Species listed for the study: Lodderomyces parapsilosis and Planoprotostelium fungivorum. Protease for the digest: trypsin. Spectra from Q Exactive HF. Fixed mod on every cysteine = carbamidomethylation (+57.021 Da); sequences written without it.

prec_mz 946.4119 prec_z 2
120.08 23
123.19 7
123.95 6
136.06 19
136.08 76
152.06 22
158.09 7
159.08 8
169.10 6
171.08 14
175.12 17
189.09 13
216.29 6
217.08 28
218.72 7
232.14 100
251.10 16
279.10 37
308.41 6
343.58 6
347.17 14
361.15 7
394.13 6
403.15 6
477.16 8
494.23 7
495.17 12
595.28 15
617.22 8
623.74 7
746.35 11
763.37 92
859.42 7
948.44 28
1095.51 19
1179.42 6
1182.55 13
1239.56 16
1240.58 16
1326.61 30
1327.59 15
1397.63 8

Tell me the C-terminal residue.
R, arginine.

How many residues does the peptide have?
It contains 18 residues.

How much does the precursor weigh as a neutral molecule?
The value is 1890.809 Da, the product of (m/z − 1.00728) and 2.

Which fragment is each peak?
y1 175.12, y2 232.14, y3 347.17, y4 494.23, y5 595.28, y7 763.37, y9 948.44, y10 1095.51, y11 1182.55, y12 1239.56, y13 1326.61, y14 1397.63, b2 217.08, b4 495.17, y1-NH3 158.09, y7-NH3 746.35, b4-H2O 477.16, a2 189.09, AS internal 159.08, PA internal 169.10, DY-CO internal 251.10, DY internal 279.10, DYD internal 394.13, imm(F) 120.08, imm(Y) 136.08

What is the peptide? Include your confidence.
- TDYDASGSFGQPATFDGR, probability 99%

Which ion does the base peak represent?
The ion observed at m/z 232.14 is y2. It represents the last 2 residues (GR), charge 1+.

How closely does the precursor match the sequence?
That is an error of +3.8 ppm, since the calculated m/z is 946.4083.